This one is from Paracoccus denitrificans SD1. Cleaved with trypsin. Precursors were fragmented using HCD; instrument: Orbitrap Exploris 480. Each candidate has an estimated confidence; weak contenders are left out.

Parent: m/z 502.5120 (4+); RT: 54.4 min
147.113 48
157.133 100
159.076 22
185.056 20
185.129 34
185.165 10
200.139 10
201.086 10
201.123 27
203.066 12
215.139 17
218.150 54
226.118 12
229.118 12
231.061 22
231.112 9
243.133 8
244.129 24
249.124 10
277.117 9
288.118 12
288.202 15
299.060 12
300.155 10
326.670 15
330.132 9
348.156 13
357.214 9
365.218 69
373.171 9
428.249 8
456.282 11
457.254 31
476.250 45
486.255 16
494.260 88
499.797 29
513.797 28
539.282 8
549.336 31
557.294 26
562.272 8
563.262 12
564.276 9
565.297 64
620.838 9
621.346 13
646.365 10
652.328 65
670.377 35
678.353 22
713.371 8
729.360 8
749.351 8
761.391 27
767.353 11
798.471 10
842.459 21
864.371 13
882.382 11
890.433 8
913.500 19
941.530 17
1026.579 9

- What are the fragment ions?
  y1 = 147.11, a2 = 157.13, internal-SA = 159.08, internal-DS-H2O = 185.06, b2 = 185.13, y2-H2O = 200.14, internal-AE = 201.09, y2-NH3 = 201.12, internal-DS = 203.07, internal-EI-CO = 215.14, y2 = 218.15, internal-ID = 229.12, internal-N[Deamidated]D = 231.06, internal-EI = 243.13, internal-DK = 244.13, internal-EF-CO = 249.12, internal-EF = 277.12, internal-SAE = 288.12, b3 = 300.16, y6^2 = 326.67, internal-AEF = 348.16, internal-IDK = 357.21, y3 = 365.22, internal-DKE = 373.17, b4 = 428.25, internal-KDIV = 456.28, b8^2 = 457.25, y4-H2O = 476.25, internal-IDKE = 486.26, y4 = 494.26, b9^2 = 513.80, b5-H2O = 539.28, b5 = 557.29, y5 = 565.30, b11^2 = 620.84, y6 = 652.33, b6 = 670.38, b12^2 = 678.35, y7-H2O = 749.35, y7 = 767.35, b7 = 798.47, y8-H2O = 864.37, y8 = 882.38, b8 = 913.50, b9 = 1026.58

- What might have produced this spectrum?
  AIDKEIKDIVN[Deamidated]DSAEFAK
Confidence: firm, 99%

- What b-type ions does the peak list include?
  b2, b3, b4, b5, b6, b7, b8, b9, b11 and b12.

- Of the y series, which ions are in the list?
  y1, y2, y3, y4, y5, y6, y7 and y8.

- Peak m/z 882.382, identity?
  The peak at m/z 882.382 comes from y8, that is, the last 8 residues (NDSAEFAK), charge 1+.

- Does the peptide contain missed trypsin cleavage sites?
  2 in total, after K4 and K7.